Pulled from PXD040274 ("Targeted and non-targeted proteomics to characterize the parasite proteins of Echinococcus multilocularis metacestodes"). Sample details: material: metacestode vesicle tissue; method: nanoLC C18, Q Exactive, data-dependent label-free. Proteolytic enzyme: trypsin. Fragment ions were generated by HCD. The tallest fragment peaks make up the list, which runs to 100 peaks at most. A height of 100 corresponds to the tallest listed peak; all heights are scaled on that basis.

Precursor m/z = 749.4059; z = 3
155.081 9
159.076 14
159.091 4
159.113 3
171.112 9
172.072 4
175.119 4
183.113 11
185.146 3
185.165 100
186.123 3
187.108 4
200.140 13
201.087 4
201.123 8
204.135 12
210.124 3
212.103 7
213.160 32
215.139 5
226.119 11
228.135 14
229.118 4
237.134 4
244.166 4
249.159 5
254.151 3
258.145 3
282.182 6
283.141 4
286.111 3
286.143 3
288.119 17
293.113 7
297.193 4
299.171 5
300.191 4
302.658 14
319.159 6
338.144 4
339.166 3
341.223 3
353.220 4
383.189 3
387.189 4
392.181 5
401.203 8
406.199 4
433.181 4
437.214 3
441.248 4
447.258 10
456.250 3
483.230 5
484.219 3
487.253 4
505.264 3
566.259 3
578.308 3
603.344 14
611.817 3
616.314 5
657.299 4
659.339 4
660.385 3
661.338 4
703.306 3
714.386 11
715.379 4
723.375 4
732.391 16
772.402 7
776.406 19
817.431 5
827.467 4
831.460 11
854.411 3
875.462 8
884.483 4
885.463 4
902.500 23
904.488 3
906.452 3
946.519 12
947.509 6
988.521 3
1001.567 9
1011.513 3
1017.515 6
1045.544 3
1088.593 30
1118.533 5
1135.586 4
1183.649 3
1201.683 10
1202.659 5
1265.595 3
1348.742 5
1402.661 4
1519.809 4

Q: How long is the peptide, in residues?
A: It has 22 residues.

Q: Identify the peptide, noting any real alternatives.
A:
1. VISAELNGNFISVAVEGVKDGK | 99%

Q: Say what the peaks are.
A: {"204.135": "y2", "319.159": "y3", "447.258": "y4", "603.344": "y6", "732.391": "y7", "831.460": "y8", "902.500": "y9", "1001.567": "y10", "1088.593": "y11", "1201.683": "y12", "1348.742": "y13", "1519.809": "y15", "817.431": "y16^2", "1017.515": "y20^2", "213.160": "b2", "300.191": "b3", "1045.544": "b10", "186.123": "y2-H2O", "187.108": "y2-NH3", "714.386": "y7-H2O", "884.483": "y9-H2O", "885.463": "y9-NH3", "1183.649": "y12-H2O", "723.375": "y14-NH3^2", "282.182": "b3-H2O", "353.220": "b4-H2O", "185.165": "a2", "159.076": "int(SA)", "171.112": "int(VA)", "172.072": "int(NG)", "183.113": "int(IS-H2O)", "200.140": "int(LN-CO)", "201.087": "int(AE)", "201.123": "int(IS)", "228.135": "int(LN)", "229.118": "int(VE)", "258.145": "int(SVA)", "286.143": "int(VEG)", "288.119": "int(SAE)", "401.203": "int(ISAE)", "433.181": "int(NGNF)"}

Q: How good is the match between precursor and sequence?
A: The m/z should be 749.4057 in theory, so the error is +0.2 ppm.

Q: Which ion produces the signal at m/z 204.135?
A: What appears at m/z 204.135 is y2, namely the last 2 residues (GK), charge 1+.

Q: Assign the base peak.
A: You are looking at a2 at m/z 185.165, which corresponds to the first 2 residues (VI), charge 1+, minus CO.

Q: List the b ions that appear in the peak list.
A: b2, b3 and b10.